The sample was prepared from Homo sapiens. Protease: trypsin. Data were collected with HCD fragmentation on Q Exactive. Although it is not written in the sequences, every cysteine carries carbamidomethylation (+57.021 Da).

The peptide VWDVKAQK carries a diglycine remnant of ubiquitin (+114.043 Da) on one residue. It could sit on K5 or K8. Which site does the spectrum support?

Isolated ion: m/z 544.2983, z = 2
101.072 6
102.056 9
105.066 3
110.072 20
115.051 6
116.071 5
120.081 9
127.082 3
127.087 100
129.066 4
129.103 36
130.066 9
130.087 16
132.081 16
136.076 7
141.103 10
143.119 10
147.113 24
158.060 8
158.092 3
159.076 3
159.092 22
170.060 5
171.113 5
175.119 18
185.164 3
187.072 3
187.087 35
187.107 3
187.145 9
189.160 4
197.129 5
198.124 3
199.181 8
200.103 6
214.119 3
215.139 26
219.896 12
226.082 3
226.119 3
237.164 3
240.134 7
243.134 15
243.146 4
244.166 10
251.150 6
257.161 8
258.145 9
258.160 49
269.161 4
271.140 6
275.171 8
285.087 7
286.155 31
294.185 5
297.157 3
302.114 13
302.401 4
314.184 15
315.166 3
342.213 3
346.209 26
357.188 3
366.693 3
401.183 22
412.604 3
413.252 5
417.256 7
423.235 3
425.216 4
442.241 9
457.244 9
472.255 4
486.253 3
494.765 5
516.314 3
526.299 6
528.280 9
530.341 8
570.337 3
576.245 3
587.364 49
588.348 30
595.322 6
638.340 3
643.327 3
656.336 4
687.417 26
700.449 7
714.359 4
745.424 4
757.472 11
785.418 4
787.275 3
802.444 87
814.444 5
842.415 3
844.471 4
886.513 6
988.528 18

Localization to K5 is in line with y1 at 147.113, y2 at 275.171 and y3 at 346.209; localization to K8 is not. The modification is assigned to K5: VWDVK(gg)AQK.

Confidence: high
Fragment annotation:
101.072  imm. Q
129.103  y1-H2O
130.087  y1-NH3
147.113  y1
159.092  imm. W
257.161  y2-H2O
258.145  y2-NH3
258.160  a2
275.171  y2
286.155  b2
346.209  y3
401.183  b3
413.252  internal VK(gg)A
442.241  internal K(gg)AQ
457.244  internal DVK(gg)
486.253  y7-NH3^2+
494.765  y7^2+
528.280  internal DVK(gg)A
570.337  y4-H2O
588.348  y4
687.417  y5
785.418  y6-NH3
802.444  y6
988.528  y7